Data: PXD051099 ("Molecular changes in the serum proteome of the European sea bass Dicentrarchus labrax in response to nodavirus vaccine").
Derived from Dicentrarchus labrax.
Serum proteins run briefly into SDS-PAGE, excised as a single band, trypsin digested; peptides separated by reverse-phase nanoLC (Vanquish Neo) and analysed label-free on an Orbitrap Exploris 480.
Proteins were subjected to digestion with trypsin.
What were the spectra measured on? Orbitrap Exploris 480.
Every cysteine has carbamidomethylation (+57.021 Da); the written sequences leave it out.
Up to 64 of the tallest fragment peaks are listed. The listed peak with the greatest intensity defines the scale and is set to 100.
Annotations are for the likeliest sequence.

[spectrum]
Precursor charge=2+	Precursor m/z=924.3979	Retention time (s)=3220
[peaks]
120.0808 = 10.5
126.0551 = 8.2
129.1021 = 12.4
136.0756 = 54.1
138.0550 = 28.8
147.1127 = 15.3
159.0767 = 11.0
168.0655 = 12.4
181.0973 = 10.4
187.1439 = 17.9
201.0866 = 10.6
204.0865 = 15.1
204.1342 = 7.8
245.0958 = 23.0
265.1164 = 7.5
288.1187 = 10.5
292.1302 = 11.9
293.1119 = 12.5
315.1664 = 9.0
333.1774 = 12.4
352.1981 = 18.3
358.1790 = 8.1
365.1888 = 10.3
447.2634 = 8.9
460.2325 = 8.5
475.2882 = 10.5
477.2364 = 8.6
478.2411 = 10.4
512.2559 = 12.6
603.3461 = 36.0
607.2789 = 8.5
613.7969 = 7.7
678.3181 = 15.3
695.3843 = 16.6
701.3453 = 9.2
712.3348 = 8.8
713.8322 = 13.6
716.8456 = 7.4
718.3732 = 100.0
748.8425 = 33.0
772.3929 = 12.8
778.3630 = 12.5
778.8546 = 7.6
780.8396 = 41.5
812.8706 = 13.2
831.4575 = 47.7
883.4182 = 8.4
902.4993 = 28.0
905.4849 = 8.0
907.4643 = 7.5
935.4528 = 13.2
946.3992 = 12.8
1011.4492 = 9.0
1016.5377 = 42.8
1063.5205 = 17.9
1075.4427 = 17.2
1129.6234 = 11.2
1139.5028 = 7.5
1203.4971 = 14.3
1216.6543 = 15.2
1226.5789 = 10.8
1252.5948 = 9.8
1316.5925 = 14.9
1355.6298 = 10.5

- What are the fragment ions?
  780.8396 → y13²⁺
748.8425 → y13-CH4SO²⁺
1075.4427 → y9
147.1127 → y1
1316.5925 → y11
1203.4971 → y10
946.3992 → y8
512.2559 → y4
129.1021 → y1-H2O
159.0767 → b2
120.0808 → F immonium
288.1187 → b3
365.1888 → y3
1252.5948 → y11-CH4SO
1011.4492 → y9-CH4SO
712.3348 → y6
1139.5028 → y10-CH4SO

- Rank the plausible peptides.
  TGEPM[+15.9949]LQESM[+15.9949]AEFSMK (confidence 99%)

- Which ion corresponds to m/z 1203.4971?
  The peak at m/z 1203.4971 is assigned to y10, which represents the last 10 residues (QESMAEFSMK), charge 1+.

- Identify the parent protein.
  Serpin peptidase inhibitor, clade G (C1 inhibitor), member 1 (serping1, A0A8C4IUI1), residues 234 to 249.